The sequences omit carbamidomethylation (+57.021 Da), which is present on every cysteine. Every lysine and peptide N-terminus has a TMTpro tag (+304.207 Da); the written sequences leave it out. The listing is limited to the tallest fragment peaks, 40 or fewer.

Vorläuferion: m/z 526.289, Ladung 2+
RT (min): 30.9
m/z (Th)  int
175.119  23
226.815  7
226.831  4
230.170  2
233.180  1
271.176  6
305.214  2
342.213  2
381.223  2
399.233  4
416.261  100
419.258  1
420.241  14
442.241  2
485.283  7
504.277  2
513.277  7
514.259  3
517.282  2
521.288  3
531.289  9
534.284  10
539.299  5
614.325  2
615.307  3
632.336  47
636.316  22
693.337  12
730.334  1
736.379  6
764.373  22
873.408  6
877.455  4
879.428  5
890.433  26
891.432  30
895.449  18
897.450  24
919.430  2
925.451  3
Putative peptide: DTN(deam)GALR
Conf.: firm, 99%
Other possibilities: none found
Modified residues: deamidation on N3; Theoretical neutral mass: 1050.5630 Da; Intensity explained: 63%; Cleavages seen: 6 of 6; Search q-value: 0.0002; Protein match: ATP-dependent Clp protease ATP-binding subunit ClpX (clpX, Q6MH12); Position in protein: 5-11; Species: Bdellovibrio bacteriovorus; Precursor neutral mass: 1050.563 Da
Annotated peaks: 175.119 is y1; 416.261 is y4; 531.289 is y5; 632.336 is y6; 420.241 is b1; 521.288 is b2; 636.316 is b3; 693.337 is b4; 764.373 is b5; 877.455 is b6; 271.176 is y2-NH3; 342.213 is y3-NH3; 399.233 is y4-NH3; 514.259 is y5-NH3; 614.325 is y6-H2O; 615.307 is y6-NH3; 736.379 is a5; 517.282 is precursor-H2O 2+; 305.214 is cleaved tag

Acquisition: Enzymatic digestion was performed using trypsin. The experiment used Orbitrap Fusion Lumos as its mass spectrometer.